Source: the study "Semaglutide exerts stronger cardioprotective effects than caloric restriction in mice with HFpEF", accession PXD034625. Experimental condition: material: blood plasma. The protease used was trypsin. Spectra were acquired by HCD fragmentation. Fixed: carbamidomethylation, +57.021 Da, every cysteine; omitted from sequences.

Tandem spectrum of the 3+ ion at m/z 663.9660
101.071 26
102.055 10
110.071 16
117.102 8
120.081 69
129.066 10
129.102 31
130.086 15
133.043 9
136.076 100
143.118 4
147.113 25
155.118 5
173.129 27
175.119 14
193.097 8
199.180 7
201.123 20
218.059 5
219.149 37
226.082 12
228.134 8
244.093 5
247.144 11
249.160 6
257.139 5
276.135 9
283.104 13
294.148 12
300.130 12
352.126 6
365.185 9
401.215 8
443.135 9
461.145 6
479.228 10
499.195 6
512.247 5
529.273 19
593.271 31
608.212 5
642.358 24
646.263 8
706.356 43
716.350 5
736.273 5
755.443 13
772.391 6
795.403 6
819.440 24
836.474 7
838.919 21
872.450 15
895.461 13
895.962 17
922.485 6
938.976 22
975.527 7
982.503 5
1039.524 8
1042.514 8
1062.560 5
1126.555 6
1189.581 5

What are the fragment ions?
147.113 = y(1) +K; 294.148 = y(2) +M(+15.99); 365.185 = y(3) +A; 479.228 = y(4) +N; 593.271 = y(5) +N; 706.356 = y(6) +L; 819.440 = y(7) +L; 982.503 = y(8) +Y; 1039.524 = y(9) +G; 1126.555 = y(10) +S; 244.093 = b(2) +EN; 461.145 = b(4) +GC; 608.212 = b(5) +F; 736.273 = b(6) +Q; 129.102 = y(1)-H2O; 130.086 = y(1)-NH3; 529.273 = y(5)-CH4SO; 642.358 = y(6)-CH4SO; 755.443 = y(7)-CH4SO; 975.527 = y(9)-CH4SO; 1062.560 = y(10)-CH4SO; 226.082 = b(2)-H2O; 283.104 = b(3)-H2O; 443.135 = b(4)-H2O; 102.055 = a(1); 218.059 = internal GC; 228.134 = internal LN; 276.135 = internal FQ; 300.130 = internal NNA; 101.071 = imm Q; 120.081 = imm F; 133.043 = imm C(cam); 136.076 = imm Y

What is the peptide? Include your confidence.
ENGCFQQSGYLLNNAM(+15.99)K
Estimated confidence: 99%

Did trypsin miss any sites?
No site was missed.